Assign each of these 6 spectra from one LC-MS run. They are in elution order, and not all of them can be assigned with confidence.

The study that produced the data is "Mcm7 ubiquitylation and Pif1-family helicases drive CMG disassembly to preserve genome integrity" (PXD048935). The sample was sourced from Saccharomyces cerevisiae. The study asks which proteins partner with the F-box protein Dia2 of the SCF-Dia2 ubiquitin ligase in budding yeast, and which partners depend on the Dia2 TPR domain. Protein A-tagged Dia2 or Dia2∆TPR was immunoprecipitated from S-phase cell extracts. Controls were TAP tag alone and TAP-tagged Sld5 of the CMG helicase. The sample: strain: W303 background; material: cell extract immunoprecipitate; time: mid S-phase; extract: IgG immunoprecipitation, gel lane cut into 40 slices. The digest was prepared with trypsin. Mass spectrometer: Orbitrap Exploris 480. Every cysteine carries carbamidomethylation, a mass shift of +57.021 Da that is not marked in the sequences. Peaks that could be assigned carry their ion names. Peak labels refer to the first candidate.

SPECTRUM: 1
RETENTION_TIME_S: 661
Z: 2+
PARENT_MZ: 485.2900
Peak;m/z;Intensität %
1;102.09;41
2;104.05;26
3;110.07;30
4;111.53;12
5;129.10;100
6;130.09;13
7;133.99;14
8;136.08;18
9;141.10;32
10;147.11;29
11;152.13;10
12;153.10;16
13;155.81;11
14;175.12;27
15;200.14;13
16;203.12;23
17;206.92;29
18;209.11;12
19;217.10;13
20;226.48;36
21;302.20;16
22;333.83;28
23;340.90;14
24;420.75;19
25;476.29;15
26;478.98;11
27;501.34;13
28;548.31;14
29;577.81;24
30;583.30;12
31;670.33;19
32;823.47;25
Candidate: none found

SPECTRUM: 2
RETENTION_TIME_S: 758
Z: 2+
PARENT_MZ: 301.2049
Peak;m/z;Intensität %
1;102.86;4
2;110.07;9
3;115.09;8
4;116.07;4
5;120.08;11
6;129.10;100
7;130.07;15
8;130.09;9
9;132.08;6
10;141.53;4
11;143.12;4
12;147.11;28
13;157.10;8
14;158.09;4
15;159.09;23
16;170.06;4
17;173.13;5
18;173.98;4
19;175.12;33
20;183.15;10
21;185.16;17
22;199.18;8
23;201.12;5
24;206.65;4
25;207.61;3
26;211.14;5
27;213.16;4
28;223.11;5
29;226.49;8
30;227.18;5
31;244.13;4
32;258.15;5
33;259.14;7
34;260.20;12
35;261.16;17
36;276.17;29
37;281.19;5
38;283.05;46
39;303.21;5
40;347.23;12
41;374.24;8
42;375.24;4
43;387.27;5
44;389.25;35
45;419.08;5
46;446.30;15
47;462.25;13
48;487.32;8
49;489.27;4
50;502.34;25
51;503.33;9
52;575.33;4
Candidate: unassigned

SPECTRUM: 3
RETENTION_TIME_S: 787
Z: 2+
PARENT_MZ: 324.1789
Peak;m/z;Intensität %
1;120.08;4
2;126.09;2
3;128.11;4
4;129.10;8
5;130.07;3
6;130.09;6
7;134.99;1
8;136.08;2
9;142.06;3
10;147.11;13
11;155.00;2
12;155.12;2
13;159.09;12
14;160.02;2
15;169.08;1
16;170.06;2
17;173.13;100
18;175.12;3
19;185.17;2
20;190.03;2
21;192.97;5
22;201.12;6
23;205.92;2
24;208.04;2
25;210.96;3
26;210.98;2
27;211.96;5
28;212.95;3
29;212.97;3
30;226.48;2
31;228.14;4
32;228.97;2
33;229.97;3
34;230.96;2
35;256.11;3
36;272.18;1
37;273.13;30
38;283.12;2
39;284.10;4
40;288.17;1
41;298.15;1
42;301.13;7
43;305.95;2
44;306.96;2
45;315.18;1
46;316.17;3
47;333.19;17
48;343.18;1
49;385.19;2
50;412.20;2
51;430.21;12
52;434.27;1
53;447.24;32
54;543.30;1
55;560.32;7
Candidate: not identified

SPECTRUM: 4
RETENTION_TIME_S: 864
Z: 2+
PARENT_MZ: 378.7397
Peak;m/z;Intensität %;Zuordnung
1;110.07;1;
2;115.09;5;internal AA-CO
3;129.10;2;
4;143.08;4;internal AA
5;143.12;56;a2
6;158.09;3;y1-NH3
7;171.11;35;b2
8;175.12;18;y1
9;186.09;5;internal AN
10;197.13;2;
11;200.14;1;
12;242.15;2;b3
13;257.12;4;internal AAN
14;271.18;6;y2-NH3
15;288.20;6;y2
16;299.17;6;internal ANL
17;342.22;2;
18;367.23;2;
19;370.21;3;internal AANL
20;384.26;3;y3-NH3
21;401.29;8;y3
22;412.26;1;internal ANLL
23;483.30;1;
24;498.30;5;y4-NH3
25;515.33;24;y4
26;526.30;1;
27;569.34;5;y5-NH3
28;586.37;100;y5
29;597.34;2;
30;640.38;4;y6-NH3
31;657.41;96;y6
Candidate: VAANLLR 0.95
Elemental formula: C33H61N11O9; Intensity explained: 97%

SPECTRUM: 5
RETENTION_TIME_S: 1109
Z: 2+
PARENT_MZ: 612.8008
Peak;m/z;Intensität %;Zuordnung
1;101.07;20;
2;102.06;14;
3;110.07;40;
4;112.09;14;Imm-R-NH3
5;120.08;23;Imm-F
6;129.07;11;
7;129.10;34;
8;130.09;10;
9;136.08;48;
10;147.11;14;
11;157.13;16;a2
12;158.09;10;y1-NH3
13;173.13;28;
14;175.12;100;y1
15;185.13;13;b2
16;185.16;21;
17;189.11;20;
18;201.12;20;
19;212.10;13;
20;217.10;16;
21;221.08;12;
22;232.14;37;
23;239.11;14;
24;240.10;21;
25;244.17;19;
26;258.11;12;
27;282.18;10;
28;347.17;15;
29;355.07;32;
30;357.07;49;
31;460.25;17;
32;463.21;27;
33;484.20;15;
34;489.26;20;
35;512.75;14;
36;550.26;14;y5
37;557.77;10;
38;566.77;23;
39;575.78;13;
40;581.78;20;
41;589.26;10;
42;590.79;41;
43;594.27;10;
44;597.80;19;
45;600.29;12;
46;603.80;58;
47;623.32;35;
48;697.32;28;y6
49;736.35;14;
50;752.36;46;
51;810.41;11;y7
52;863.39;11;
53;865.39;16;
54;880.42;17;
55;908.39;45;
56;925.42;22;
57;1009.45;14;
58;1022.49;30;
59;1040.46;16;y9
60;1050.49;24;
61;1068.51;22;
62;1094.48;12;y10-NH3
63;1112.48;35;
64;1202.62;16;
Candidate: LADDLFSNSSR 0.65

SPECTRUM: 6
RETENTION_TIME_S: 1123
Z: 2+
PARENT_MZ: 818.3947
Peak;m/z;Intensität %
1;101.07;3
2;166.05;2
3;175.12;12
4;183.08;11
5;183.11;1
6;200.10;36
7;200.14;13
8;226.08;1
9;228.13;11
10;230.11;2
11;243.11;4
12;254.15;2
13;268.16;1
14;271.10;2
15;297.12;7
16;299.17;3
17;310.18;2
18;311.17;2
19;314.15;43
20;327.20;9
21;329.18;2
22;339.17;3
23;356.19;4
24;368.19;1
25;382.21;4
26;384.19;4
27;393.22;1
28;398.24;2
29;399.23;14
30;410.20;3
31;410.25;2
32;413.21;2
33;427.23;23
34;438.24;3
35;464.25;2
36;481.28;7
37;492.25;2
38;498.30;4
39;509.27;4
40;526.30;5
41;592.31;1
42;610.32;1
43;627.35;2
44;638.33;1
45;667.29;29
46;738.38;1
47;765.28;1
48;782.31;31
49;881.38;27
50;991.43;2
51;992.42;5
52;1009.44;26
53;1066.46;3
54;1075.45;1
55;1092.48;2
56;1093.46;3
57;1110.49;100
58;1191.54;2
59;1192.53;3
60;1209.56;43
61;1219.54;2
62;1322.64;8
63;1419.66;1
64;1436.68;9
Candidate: no reliable match